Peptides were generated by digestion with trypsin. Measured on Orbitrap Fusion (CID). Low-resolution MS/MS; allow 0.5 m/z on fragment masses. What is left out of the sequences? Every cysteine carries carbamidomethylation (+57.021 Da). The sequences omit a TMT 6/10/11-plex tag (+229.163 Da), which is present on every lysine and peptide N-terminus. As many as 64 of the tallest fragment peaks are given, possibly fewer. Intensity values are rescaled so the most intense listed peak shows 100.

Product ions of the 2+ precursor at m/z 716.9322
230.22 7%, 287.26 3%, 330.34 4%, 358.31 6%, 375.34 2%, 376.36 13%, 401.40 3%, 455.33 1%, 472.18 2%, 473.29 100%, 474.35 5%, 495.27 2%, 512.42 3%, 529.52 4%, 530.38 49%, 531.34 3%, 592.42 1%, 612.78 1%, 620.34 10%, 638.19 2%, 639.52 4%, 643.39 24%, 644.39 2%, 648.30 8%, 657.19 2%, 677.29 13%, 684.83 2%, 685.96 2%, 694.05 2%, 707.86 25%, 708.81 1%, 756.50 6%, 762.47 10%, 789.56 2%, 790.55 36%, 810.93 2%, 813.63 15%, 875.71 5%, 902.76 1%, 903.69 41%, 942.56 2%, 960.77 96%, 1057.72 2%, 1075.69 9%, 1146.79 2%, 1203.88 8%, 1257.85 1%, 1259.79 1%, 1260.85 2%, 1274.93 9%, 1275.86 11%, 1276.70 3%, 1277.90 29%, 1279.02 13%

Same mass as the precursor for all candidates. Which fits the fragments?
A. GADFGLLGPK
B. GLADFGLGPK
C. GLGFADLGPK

Answer A: GADFGLLGPK. b and y ion matches: 16 for A, 10 for B and 10 for C.

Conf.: very high
Interpreted peaks:
ion	m/z
y2 or b3	473.29
y7	960.77
y3	530.38
b7	903.69
b6	790.55
parent-H2O++	707.86
y4	643.39
y6	813.63
b5	677.29
y1	376.36
b4	620.34
a6	762.47
y8	1075.69
y5	756.50
a7	875.71
a2	330.34
y3 13C	531.34
b1	287.26
y3-H2O	512.42
y9	1146.79
y4 13C	644.39